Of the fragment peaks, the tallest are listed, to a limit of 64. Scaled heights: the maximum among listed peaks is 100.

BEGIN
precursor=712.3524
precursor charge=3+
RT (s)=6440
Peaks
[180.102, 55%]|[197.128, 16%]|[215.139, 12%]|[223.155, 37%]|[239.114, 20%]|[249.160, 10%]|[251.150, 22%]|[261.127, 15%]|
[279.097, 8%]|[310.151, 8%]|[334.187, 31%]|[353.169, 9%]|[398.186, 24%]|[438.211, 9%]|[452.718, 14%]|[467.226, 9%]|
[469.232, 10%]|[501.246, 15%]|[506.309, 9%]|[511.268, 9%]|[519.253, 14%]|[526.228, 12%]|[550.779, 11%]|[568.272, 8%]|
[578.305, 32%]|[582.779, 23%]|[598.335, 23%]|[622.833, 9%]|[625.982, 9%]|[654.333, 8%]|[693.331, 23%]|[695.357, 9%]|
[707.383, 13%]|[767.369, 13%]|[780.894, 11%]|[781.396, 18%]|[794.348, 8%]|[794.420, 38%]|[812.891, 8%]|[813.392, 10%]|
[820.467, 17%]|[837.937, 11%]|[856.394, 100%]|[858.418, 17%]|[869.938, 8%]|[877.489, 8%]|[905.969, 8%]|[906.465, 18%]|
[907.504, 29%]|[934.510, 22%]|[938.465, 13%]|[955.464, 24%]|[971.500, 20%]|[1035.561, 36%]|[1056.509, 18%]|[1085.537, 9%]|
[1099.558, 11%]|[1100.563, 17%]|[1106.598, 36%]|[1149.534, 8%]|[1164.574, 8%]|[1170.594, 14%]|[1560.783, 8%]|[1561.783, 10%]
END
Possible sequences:
1) LM(+15.99)HITDTHAQLM(+15.99)PIYYR - 90%
Molecular formula: C95H147N25O27S2 | Precursor error: +0.7 ppm | Protein match: Sulfur oxidation protein SoxB (soxB, Q8KDM5) | Stretches of unproven order: L1-M2, T5-T7, M12-I14, Y15-R17
Peak assignments: 501.246 [y3+], 858.418 [y6+], 971.500 [y7+], 1099.558 [y8+], 1170.594 [y9+], 654.333 [y10++], 812.891 [y13++], 261.127 [b2+], 398.186 [b3+], 511.268 [b4+], 582.779 [b10++], 794.420 [y6-CH4SO+], 907.504 [y7-CH4SO+], 1035.561 [y8-CH4SO+], 1106.598 [y9-CH4SO+], 1560.783 [y13-CH4SO+], 780.894 [y13-CH4SO++], 197.128 [b2-CH4SO+], 334.187 [b3-CH4SO+], 781.396 [y13-CH4SO++ 13C], 813.392 [y13++ 13C], 1561.783 [y13-CH4SO+ 13C]
Apparently also in the isolation window: IGVVHGSGIGGM(+15.99)TVYDQQFR (3+), giving 506.309 [b5+], 578.305 [y4+], 693.331 [y5+], 707.383 [b8+], 820.467 [b9+], 856.394 [y6+], 877.489 [b10+], 934.510 [b11+], 955.464 [y7+], 1056.509 [y8+]

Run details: Taxonomy: Chlorobaculum tepidum TLS. Recorded for this sample: material: whole cell lysate; time: 20 hours post incubation. Digestion: trypsin. Dissociation method: HCD.